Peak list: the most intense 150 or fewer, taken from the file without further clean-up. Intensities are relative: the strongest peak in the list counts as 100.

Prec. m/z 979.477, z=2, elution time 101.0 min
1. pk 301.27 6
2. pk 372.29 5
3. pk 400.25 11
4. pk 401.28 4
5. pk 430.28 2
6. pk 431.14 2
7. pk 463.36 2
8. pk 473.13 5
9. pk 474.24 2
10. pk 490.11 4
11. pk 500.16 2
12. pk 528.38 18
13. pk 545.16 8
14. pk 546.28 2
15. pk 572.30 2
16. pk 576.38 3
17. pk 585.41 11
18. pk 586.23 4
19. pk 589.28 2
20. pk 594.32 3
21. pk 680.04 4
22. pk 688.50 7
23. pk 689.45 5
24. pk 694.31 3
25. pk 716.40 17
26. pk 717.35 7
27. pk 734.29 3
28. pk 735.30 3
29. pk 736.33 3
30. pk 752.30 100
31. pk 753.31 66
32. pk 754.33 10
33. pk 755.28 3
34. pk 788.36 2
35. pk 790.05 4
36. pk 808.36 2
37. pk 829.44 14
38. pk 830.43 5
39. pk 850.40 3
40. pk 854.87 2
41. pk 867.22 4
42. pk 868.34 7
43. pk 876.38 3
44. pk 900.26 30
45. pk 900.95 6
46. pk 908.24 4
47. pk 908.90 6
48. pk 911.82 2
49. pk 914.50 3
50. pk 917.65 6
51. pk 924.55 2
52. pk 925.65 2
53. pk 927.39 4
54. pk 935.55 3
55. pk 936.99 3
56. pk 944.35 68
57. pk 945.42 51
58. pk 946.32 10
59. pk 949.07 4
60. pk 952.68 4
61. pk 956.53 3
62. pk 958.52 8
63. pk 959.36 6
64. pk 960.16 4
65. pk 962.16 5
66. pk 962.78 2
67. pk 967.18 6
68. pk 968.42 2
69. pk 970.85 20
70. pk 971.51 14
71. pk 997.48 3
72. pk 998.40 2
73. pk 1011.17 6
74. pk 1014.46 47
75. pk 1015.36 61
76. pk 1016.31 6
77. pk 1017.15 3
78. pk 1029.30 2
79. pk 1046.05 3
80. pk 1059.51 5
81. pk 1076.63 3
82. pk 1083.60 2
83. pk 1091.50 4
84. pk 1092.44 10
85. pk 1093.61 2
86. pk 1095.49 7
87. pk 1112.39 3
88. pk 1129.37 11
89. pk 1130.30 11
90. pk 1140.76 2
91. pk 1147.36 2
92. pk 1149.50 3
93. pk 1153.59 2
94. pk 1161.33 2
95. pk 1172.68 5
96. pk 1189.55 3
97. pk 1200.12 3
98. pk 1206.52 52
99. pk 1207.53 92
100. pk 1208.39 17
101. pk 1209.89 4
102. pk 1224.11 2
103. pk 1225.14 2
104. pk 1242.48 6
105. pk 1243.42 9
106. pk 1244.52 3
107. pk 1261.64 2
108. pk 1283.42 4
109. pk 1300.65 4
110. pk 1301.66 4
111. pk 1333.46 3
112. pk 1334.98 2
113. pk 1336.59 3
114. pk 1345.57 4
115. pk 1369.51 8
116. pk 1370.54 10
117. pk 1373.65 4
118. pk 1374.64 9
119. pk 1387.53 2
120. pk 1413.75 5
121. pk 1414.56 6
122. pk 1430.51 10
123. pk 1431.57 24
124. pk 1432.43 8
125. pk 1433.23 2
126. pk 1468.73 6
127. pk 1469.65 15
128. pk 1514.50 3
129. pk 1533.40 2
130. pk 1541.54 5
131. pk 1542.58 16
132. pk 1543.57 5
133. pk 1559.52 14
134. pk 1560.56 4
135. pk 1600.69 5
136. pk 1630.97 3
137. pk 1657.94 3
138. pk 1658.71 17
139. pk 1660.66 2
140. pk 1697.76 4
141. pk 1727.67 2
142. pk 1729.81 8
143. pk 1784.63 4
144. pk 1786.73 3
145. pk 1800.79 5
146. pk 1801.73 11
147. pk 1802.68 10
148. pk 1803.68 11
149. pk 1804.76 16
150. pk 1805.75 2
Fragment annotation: 301.27 b1, 372.29 a2, 400.25 b2, 401.28 b2 M+1, 473.13 y3-NH3, 490.11 y3, 528.38 b3, 585.41 b4, 586.23 b4 M+1, 589.28 y4, 716.40 b5, 717.35 b5 M+1, 734.29 y5-H2O, 752.30 y5, 829.44 b6, 830.43 b6 M+1, 927.39 b7-NH3, 944.35 b7, 945.42 b7 M+1, 1014.46 y7, 1091.50 b8, 1112.39 y8-NH3, 1129.37 y8, 1189.55 b9-NH3, 1206.52 b9, 1242.48 y9, 1373.65 y10, 1430.51 y11, 1468.73 b11
Peptide matches:
  (tmt)-AVQGMLDFDYVC(nem)SR 0.99
Formula: C83[13C]4H133N20[15N]O26S2
Backbone bonds with an ion: 11 of 13
Organism: Mus musculus
Precursor neutral mass: 1956.939 Da

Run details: Sample source (organism): Mus musculus. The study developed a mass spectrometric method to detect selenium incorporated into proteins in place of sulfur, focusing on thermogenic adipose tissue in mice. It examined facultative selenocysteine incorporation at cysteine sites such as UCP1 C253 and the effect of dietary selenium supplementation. The protease here was trypsin. Measured on LTQ Orbitrap Velos (CID). Fragment masses are of low resolution, good to about 0.5 m/z.